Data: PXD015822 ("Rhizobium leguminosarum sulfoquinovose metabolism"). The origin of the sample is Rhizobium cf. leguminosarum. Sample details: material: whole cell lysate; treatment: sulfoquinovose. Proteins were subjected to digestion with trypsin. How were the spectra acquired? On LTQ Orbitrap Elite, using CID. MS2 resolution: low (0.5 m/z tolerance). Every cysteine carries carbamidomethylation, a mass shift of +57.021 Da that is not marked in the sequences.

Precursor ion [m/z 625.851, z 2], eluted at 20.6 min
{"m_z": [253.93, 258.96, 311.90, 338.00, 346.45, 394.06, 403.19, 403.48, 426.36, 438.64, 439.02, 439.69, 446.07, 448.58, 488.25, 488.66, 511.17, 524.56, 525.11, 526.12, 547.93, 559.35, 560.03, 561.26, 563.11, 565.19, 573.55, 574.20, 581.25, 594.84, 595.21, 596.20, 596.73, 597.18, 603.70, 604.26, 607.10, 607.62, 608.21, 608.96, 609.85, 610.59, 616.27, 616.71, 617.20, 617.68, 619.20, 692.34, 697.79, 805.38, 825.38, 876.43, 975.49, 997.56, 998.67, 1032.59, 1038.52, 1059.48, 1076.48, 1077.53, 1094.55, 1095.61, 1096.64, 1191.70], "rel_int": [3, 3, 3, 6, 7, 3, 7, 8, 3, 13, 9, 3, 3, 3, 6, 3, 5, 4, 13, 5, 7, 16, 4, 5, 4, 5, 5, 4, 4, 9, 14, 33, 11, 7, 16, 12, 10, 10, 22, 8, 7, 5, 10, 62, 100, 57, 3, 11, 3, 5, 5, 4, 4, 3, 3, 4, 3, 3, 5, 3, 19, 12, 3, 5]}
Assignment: RPTAHELAVTR
Est. probability: 99%
Mods: none | Theoretical neutral mass: 1249.6891 Da | Matched intensity: 32% | Backbone bonds with an ion: 7 of 10 | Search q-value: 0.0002 | Observed mass: 1249.687 Da | Stretches of unproven order: T3-A4, H5-E6, T10-R11
Fragment annotation: 426.36 b4+, 438.64 b8++, 446.07 y4+, 547.93 y10++, 559.35 y5+, 617.20 precursor-H2O++, 692.34 b6+, 805.38 b7+, 825.38 y7+, 876.43 b8+, 975.49 b9+, 997.56 y9+, 1059.48 b10-NH3+, 1094.55 y10+, 1095.61 y10+ iso1